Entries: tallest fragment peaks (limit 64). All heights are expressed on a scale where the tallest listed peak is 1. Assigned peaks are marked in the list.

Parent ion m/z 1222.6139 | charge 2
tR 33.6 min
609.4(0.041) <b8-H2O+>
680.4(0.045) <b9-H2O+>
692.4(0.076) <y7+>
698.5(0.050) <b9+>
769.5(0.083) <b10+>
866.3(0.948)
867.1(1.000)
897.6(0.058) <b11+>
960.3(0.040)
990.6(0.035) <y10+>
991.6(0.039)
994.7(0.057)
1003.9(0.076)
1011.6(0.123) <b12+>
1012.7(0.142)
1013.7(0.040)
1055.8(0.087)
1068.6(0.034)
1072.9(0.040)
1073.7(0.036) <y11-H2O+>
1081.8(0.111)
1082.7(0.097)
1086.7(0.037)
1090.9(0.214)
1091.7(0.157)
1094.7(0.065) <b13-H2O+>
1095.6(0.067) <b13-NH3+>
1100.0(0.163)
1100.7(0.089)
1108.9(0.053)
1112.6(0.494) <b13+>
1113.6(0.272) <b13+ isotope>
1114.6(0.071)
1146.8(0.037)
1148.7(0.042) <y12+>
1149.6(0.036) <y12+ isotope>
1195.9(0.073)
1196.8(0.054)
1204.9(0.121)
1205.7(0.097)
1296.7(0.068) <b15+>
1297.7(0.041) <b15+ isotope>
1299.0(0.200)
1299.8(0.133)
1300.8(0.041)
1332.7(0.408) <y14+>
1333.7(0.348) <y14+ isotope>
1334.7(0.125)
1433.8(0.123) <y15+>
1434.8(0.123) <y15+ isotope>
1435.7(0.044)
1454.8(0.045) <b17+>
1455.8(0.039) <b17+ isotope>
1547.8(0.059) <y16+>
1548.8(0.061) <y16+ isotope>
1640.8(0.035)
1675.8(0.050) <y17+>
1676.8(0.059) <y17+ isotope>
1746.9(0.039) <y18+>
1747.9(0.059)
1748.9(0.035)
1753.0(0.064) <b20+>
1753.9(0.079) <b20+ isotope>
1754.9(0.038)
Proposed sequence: AALAAAASAAQNTPSGTNALTTSSSPL (prob. 90%)
Precursor mass error: -2.4 ppm
Share of listed intensity explained: 41%
Neutral mass: 2443.213 Da
Residues the ladder does not order: A1-A9, P14-S15, G16-T17, N18-L20, T21-L27

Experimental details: The sample comes from Homo sapiens. Conditions of this sample: strain: MCF-10A; material: cells, GFP-CELF1 immunoprecipitate gel band; genotype: overexpression of GFP-tagged wild-type CELF1; extract: chymotrypsin digest. Proteolysis: chymotrypsin. These are CID spectra acquired on Orbitrap Fusion Lumos. Fragment masses are of low resolution, good to about 0.5 m/z.